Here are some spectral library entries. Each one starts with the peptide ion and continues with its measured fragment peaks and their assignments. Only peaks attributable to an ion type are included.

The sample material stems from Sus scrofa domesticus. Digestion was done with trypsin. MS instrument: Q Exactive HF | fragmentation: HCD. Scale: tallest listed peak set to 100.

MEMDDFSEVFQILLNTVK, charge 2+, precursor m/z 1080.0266
* 104.053 27.29 "immonium M"
* 233.096 61.54 "a2"
* 261.091 100.00 "b2"
* 276.135 25.25 "internal FQ"
* 347.229 19.37 "y3"
* 362.101 32.19 "internal MDD"
* 461.270 38.06 "y4"
* 491.145 20.71 "internal EMDD"
* 574.360 27.49 "y5"
* 687.437 48.98 "y6"
* 928.597 26.97 "y8"
* 1075.642 63.33 "y9"
* 1174.734 21.34 "y10"
* 1390.790 32.76 "y12"
Certainty: 0.99

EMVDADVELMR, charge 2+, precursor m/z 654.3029
* 104.052 25.68 "immonium M"
* 175.118 84.88 "y1"
* 233.095 40.89 "a2"
* 261.089 40.61 "b2"
* 647.352 66.61 "y5"
* 948.440 100.00 "y8"
Certainty: 0.99

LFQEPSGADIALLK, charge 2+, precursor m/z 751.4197
* 101.072 51.76 "immonium Q"
* 120.081 51.27 "immonium F"
* 129.102 12.76 "y1-H2O"
* 147.113 7.66 "y1"
* 185.093 10.15 "internal PS"
* 230.114 17.27 "internal QE-CO"
* 233.165 41.26 "a2"
* 240.099 17.66 "internal QE-H2O"
* 258.109 34.06 "internal QE"
* 261.161 21.81 "b2"
* 276.136 26.22 "internal FQ"
* 373.279 8.78 "y3"
* 389.218 22.41 "b3"
* 405.179 15.08 "internal FQE"
* 428.180 35.69 "internal PSGAD"
* 444.318 18.79 "y4"
* 492.790 15.44 "y10++"
* 557.406 10.57 "y5"
* 800.495 11.15 "y8"
* 887.512 21.19 "y9"
* 984.572 100.00 "y10"
* 1113.614 22.58 "y11"
Certainty: 0.99